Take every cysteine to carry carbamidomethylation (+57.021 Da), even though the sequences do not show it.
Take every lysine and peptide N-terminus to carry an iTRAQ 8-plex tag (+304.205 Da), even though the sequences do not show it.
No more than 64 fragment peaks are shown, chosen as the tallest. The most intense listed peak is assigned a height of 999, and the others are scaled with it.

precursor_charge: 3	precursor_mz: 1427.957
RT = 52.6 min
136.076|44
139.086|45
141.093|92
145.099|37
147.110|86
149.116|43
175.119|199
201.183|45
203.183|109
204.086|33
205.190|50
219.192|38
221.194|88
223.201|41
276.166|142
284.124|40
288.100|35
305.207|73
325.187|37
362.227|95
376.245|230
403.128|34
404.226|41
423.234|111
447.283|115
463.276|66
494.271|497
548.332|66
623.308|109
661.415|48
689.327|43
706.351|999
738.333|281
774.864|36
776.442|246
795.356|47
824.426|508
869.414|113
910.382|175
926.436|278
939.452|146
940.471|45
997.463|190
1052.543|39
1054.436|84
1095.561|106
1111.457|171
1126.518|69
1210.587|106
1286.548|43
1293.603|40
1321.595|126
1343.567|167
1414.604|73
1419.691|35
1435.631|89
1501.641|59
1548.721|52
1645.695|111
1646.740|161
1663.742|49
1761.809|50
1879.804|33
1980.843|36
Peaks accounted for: 175.119 -> y1 | 276.166 -> y2 | 423.234 -> y3 | 494.271 -> y4 | 706.351 -> y6 | 869.414 -> y7 | 926.436 -> y8 | 997.463 -> y9 | 1126.518 -> y10 | 1286.548 -> y11 | 1343.567 -> y12 | 1414.604 -> y13 | 1501.641 -> y14 | 1645.695 -> y16 | 1879.804 -> y18 | 1980.843 -> y19 | 362.227 -> b1 | 463.276 -> b2 | 623.308 -> b3 | 738.333 -> b4 | 795.356 -> b5 | 910.382 -> b6 | 1054.436 -> b8 | 1111.457 -> b9 | 1321.595 -> b11 | 1435.631 -> b12 | 1548.721 -> b13 | 1663.742 -> b14 | 689.327 -> y6-NH3 | 1646.740 -> b14-NH3 | 1293.603 -> a11 | 284.124 -> PDA internal | 325.187 -> PLN internal | 136.076 -> immonium Y
Best hit: GTCN[+0.9840]GDSGGPLNLN[+0.9840]GM[+15.9949]TYGITSFGSSAGCEAGYPDAFTR
Posterior probability: 95%
Calculated monoisotopic mass: 4280.8516 Da
Explained intensity: 64%
Cleavages seen: 28 of 38
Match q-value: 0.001
Protein's organism: Penaeus vannamei

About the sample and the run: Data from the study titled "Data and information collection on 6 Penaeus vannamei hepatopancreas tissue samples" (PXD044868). The sample originates from Penaeus vannamei. Conditions of this sample: material: hepatopancreas; treatment: white spot syndrome virus infection; time: 12 h post infection. Proteins were digested with trypsin. Spectrometer: Q Exactive HF.